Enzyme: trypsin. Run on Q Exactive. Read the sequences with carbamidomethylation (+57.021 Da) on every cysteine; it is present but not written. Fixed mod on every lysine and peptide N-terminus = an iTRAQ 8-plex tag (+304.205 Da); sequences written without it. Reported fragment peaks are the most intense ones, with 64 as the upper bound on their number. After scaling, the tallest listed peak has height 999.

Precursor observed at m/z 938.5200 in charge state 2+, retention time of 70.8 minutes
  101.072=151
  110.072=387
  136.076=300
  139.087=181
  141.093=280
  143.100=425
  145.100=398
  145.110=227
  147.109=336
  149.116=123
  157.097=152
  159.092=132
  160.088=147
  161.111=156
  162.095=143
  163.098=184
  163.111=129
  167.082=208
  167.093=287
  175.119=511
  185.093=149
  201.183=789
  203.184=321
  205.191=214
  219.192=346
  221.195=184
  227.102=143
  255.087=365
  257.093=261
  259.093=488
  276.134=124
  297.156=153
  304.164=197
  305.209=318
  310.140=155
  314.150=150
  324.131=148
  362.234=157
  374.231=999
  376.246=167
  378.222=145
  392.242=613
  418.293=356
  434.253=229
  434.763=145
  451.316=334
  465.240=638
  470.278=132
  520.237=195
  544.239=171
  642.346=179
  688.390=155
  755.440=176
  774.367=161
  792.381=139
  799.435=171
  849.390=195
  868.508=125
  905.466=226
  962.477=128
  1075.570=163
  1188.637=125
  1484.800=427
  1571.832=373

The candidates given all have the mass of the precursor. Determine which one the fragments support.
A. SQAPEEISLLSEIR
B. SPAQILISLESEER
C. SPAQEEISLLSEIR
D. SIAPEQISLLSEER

B; SPAQILISLESEER. b and y ion matches: 5 for A, 10 for B, 5 for C and 5 for D.

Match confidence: 99%
Fragment ions: y1+ = 175.12, y2+ = 304.16, y4+ = 520.24, y7+ = 849.39, y8+ = 962.48, y9+ = 1075.57, y10+ = 1188.64, y13+ = 1484.80, b1+ = 392.24, b4+ = 688.39, imm. Q = 101.07